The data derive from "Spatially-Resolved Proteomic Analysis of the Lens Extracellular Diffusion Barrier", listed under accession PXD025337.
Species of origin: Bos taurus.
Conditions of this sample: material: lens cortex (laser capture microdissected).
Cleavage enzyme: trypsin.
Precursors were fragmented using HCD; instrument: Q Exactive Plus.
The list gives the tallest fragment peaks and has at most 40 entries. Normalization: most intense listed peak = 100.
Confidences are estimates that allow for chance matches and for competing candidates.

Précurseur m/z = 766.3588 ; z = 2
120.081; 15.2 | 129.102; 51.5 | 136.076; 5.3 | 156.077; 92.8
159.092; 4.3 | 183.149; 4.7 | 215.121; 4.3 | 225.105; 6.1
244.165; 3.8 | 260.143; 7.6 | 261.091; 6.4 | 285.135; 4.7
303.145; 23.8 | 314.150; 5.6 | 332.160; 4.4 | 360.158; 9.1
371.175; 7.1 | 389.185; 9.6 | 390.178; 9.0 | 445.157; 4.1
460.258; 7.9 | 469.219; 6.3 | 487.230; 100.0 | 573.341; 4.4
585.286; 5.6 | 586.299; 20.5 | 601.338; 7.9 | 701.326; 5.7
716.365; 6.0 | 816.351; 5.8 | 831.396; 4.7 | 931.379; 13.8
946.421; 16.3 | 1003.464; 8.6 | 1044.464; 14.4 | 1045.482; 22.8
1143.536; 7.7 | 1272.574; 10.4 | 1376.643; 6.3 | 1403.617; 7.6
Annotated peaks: 156.077 is y1, 303.145 is y2, 390.178 is y3, 487.230 is y4, 586.299 is y5, 701.326 is y6, 816.351 is y7, 931.379 is y8, 1044.464 is y9, 1143.536 is y10, 1272.574 is y11, 1403.617 is y12, 260.143 is b2, 389.185 is b3, 601.338 is b5, 716.365 is b6, 831.396 is b7, 946.421 is b8, 1045.482 is b9, 1376.643 is b12, 285.135 is y2-H2O, 469.219 is y4-H2O, 371.175 is b3-H2O, 573.341 is a5, 261.091 is ME internal, 314.150 is PSF-H2O internal, 332.160 is PSF internal, 360.158 is MEV internal, 445.157 is DDDV internal, 120.081 is imm. F
Peptide matches:
1) KMEVIDDDVPSFH (0.99)
Mods: none; Formula: C67H102N16O23S; Monoisotopic mass: 1530.7024 Da; Explained intensity: 82%; Bond coverage: 12 of 12; Source protein: Beta-crystallin B2 (CRYBB2, P02522); Residues: 121-133; Order not fixed by the main ion series: none